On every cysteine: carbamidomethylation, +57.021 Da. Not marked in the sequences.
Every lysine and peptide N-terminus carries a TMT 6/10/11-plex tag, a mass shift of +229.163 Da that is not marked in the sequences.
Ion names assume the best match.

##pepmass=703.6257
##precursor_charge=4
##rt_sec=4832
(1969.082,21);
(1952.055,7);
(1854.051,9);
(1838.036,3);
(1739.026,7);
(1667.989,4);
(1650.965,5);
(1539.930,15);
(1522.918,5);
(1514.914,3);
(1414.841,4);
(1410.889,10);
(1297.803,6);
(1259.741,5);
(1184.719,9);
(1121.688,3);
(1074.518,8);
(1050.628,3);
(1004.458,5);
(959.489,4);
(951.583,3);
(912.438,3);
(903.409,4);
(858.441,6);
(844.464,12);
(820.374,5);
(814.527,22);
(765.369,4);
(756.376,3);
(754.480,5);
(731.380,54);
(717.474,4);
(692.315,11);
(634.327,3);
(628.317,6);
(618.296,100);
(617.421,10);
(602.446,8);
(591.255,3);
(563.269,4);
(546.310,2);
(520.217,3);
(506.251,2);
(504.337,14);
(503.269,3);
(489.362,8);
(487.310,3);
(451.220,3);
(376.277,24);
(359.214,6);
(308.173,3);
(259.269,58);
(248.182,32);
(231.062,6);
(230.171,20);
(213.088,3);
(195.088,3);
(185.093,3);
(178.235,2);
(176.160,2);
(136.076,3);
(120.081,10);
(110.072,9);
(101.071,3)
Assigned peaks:
376.277	y1
489.362	y2
602.446	y3
717.474	y4
814.527	y5
951.583	y6
1121.688	y8
1414.841	y11
359.214	b1
506.251	b2
563.269	b3
692.315	b4
820.374	b5
628.317	b4-CH4SO
756.376	b5-CH4SO
903.409	b6-H2O
1004.458	b7-H2O
308.173	int HGL
101.071	Q immonium
110.072	H immonium
120.081	F immonium
230.171	intact tag
Sequence: EM[Oxidation]GEQTTFEVGVHGLHPDLIK
Confidence: very high, 99%
Modified residues: oxidation on M2 | Chemical formula: C119[13C]8H201N29[15N]2O38S | Intensity explained: 26% | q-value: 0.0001 | Source protein: Ribonuclease Y (rny, O31774) | Residues: 301-321 | Order not shown by the fragments: T6-V10, G11-H13, G14-L15

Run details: Source organism: Bacillus subtilis PY79. The digest was prepared with trypsin. MS/MS acquired on Orbitrap Fusion.